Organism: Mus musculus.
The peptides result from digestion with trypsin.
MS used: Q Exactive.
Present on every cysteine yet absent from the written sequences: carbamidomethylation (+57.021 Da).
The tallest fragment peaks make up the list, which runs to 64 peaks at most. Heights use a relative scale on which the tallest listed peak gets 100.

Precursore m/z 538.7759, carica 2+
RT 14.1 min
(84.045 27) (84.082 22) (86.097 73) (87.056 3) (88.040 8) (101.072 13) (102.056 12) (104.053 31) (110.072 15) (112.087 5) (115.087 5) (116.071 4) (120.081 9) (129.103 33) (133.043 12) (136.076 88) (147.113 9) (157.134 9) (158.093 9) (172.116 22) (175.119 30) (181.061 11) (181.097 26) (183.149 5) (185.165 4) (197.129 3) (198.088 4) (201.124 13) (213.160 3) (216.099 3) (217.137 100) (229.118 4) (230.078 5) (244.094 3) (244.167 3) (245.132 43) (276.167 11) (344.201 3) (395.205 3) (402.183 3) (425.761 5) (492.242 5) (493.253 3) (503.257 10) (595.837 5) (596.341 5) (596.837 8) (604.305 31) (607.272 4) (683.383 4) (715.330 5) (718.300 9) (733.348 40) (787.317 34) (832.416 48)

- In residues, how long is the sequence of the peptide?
  The peptide has 9 residues.

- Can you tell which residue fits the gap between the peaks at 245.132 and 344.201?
  The gap amounts to 99.069; the matching residue is valine (V) at residue mass 99.068.

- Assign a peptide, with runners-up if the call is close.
  MLVETAQER
Probability: 99%
Lower-ranked matches: none

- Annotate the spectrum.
  84.05  Imm-E-H2O
86.10  Imm-L/I
101.07  Imm-Q
102.06  Imm-E
104.05  Imm-M
112.09  Imm-R-NH3
158.09  y1-NH3
175.12  y1
185.17  int(LV-CO)
201.12  int(VE-CO)
213.16  int(LV)
217.14  a2
229.12  int(VE)
245.13  b2
344.20  b3
503.26  y4
604.31  y5
733.35  y6
832.42  y7

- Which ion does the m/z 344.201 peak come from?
  The signal at m/z 344.201 corresponds to b3, namely the first 3 residues (MLV), charge 1+.

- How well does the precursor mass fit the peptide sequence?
  The calculated m/z comes out at 538.7739, for an error of +3.8 ppm.

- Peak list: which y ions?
  y1, y4, y5, y6 and y7.